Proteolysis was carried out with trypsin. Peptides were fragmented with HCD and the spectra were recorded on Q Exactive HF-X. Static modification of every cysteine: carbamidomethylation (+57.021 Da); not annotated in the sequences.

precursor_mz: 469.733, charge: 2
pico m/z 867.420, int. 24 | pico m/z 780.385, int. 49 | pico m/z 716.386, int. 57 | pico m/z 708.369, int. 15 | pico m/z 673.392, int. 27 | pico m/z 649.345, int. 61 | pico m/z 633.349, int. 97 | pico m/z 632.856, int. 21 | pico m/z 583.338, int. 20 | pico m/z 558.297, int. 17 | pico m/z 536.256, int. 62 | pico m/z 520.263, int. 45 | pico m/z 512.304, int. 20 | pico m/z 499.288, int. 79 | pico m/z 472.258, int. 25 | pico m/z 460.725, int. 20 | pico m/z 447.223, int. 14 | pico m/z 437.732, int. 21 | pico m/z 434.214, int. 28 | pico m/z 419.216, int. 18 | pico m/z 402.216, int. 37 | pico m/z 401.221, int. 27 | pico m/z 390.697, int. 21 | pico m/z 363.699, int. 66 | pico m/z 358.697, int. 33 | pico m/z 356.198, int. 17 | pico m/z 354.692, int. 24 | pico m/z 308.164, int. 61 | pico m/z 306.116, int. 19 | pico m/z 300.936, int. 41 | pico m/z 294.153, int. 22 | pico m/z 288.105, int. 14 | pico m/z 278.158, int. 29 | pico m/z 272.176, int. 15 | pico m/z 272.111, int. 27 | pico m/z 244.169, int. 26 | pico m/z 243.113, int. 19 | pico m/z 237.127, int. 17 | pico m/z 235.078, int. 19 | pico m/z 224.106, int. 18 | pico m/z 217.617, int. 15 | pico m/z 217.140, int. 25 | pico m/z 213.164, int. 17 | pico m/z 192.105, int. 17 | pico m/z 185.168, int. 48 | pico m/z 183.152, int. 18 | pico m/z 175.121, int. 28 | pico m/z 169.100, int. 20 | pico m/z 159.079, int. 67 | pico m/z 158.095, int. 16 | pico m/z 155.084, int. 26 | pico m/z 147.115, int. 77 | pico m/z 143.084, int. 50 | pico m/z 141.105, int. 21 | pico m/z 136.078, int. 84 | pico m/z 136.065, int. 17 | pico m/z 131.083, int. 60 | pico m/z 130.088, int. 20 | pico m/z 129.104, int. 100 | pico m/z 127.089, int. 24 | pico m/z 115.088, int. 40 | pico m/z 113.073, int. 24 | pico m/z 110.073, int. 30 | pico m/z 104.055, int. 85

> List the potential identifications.
ASM(ox)INQMK
Match confidence: probable, 95%
Alternative assignments: none close

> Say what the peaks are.
* 147.12 = y1
* 278.16 = y2
* 520.26 = y4
* 633.35 = y5
* 780.39 = y6
* 390.70 = y6 2+
* 867.42 = y7
* 434.21 = y7 2+
* 159.08 = b2
* 306.12 = b3
* 129.10 = y1-H2O
* 130.09 = y1-NH3
* 716.39 = y6-CH4SO
* 358.70 = y6-CH4SO 2+
* 402.22 = y7-CH4SO 2+
* 288.11 = b3-H2O
* 131.08 = a2
* 437.73 = precursor-CH4SO 2+
* 460.73 = precursor-H2O 2+
* 356.20 = int INQ
* 104.06 = imm. M

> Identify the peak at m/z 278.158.
The peak at m/z 278.158 belongs to y2, i.e. the last 2 residues (MK), charge 1+.